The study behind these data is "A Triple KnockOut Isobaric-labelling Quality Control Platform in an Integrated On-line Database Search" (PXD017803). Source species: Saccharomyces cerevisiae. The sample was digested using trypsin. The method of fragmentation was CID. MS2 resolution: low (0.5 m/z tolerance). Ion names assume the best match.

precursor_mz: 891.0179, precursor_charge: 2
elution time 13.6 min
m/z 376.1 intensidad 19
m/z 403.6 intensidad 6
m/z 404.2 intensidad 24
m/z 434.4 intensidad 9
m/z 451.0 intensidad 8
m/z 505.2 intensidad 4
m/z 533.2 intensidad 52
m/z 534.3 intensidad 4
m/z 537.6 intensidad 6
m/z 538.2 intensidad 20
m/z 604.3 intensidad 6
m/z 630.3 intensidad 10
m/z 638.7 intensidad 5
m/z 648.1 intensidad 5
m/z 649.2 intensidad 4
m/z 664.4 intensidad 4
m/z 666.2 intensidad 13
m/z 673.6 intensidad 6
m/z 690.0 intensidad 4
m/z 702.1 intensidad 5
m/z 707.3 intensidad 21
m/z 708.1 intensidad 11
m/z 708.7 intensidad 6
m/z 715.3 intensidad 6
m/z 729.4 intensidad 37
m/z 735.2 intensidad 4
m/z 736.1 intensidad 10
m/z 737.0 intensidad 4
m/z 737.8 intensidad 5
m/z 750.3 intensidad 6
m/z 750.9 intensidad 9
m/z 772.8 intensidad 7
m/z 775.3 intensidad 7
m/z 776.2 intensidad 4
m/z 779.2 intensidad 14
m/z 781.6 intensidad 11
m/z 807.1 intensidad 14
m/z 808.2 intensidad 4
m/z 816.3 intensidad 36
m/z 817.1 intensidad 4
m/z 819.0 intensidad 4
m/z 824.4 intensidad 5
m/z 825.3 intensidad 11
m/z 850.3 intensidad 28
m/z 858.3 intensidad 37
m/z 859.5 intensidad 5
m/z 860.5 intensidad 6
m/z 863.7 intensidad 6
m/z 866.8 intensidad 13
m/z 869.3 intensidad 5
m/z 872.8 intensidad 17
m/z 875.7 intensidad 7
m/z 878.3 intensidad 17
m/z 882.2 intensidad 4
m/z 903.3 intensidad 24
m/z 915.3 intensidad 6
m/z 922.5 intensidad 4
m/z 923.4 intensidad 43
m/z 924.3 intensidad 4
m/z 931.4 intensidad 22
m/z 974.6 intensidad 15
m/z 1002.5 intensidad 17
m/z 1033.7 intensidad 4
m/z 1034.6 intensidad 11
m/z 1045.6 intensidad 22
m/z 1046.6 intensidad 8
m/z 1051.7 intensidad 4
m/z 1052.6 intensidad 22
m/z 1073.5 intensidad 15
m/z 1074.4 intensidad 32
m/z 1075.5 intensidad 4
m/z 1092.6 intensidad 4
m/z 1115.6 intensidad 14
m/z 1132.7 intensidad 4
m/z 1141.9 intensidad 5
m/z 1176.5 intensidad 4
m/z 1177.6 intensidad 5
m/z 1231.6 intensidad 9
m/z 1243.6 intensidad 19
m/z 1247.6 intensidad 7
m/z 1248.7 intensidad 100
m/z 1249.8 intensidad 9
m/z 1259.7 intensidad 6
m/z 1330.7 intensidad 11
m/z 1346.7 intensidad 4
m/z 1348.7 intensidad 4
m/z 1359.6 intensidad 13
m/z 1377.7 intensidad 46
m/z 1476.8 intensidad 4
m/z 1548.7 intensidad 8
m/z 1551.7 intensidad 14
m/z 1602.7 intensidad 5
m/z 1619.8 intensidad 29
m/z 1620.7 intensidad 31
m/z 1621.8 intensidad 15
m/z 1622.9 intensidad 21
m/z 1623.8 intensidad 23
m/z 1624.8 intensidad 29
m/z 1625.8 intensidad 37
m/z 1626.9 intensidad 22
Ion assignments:
y2+ +SK[iTRAQ8plex]	538.2
y6+	923.4
y7+ +E	1052.6
y9+ +PV	1248.7
y10+ +E	1377.7
b1+ +[iTRAQ8plex]-V	404.2
b2+ +E	533.2
b3+ +P	630.3
b4+ +V	729.4
b5+ +E	858.3
b6+ +G	915.3
b7+ +S	1002.5
b8+ +L	1115.6
b9+ +Q	1243.6
b10+ +S	1330.7
y9-NH3+	1231.6
y10-H2O+	1359.6
a1+	376.1
a2+	505.2
b2+ iso1	534.3
b5+ iso1	859.5
y6+ iso1	924.3
y9+ iso1	1249.8
Interpretation: [iTRAQ8plex]-VEPVEGSLQSK[iTRAQ8plex] (confidence 0.99)
Modified residues: an iTRAQ 8-plex tag on the N-terminus and an iTRAQ 8-plex tag on K11
Monoisotopic mass: 1780.0192 Da
Intensity explained: 39%
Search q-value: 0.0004
Protein match: Cruciform DNA-recognizing protein 1 (CRP1, P38845)
Protein positions: 326-336
Residues the ladder does not order: none